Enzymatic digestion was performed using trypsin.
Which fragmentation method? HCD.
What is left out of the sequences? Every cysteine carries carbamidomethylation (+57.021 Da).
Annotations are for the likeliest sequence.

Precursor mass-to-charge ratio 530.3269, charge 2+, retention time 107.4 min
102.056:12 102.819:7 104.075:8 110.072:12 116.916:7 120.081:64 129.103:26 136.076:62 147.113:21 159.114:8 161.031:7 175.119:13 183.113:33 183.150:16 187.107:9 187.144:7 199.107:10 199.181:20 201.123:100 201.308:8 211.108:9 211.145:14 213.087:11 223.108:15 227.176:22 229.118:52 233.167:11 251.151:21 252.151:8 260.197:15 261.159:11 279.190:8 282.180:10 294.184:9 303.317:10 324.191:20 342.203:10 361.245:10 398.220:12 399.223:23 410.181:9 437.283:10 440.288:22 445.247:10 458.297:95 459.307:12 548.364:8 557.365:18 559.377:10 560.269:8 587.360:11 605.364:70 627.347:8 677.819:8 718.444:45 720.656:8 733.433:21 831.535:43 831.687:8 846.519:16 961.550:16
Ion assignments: y1+ (147.113), y2+ (260.197), y3+ (361.245), y4+ (458.297), y5+ (605.364), y6+ (718.444), y7+ (831.535), b2+ (229.118), b3+ (342.203), y1-H2O+ (129.103), y4-H2O+ (440.288), y5-H2O+ (587.360), y5-H2O++ (294.184), b2-H2O+ (211.108), b3-H2O+ (324.191), a1+ (102.056), a2+ (201.123), int PT (199.107), int LL-CO (199.181), int LL (227.176), int LF-CO (233.167), int LF (261.159), imm F (120.081)
Peptide: EVLLFPTLK, 0.99
Calculated mass: 1058.6376 Da | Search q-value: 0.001 | Protein match: Lysine--tRNA ligase (KRS1, Q5ADU2) | Protein positions: 570-578 | Protein's organism: Candida albicans | Observed mass: 1058.639 Da | Order not fixed by the main ion series: E1-V2